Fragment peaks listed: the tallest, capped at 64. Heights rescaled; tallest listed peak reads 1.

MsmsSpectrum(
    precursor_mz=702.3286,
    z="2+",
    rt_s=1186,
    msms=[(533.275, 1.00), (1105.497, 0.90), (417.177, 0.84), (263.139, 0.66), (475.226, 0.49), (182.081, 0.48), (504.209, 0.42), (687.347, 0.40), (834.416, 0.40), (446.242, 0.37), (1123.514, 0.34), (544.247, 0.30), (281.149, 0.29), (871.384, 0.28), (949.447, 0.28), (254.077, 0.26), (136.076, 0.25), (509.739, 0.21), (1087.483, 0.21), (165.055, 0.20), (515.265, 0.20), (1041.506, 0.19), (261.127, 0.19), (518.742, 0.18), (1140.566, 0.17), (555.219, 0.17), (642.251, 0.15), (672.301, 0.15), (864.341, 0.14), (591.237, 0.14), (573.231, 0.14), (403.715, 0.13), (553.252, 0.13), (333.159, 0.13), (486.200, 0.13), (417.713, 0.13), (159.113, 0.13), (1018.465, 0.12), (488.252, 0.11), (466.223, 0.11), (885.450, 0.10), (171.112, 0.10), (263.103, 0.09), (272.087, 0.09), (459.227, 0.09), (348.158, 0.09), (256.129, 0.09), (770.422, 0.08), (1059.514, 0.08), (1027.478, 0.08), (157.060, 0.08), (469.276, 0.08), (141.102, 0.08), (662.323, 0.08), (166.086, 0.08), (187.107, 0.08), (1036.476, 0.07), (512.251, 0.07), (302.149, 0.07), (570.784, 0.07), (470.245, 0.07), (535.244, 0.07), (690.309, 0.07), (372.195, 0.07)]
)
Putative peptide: (cam)-KM(ox)LSPGFDSSVY (tentative, 60%); or K(cam)M(ox)LSPGFDSSVY (doubtful, 30%)
Too few site-determining ions to place the modification firmly.
Neutral mass: 1402.643 Da
Ions assigned, assuming the first: 136.076 imm. Y, 159.113 SV-28 internal, 182.081 y1, 187.107 SV internal, 261.127 M(ox)L internal, 263.103 FD internal, 263.139 y2-18, 281.149 y2, 302.149 PGF internal, 333.159 b2, 348.158 M(ox)LS internal, 417.177 PGFD internal, 417.713 b7^2+, 446.242 b3, 466.223 b8-18^2+, 469.276 b4-64, 475.226 b8^2+, 504.209 PGFDS internal, 509.739 b9-18^2+, 515.265 b4-18, 518.742 b9^2+, 533.275 b4, 553.252 b10-18^2+, 591.237 PGFDSS internal, 687.347 b6, 770.422 b7-64, 834.416 b7, 871.384 y8, 885.450 b8-64, 949.447 b8, 1018.465 b9-18, 1036.476 b9, 1059.514 b10-64, 1105.497 b10-18, 1123.514 b10

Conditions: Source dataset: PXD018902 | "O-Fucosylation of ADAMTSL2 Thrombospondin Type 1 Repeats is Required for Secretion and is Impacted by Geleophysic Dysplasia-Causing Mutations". The sample was prepared from Mus musculus. The sample: strain: HEK293T (expression host); material: purified recombinant ADAMTSL2-Myc-6xHis protein. The proteins underwent chymotrypsin digestion. The mass spectrometer used was Q Exactive, with HCD as the fragmentation method.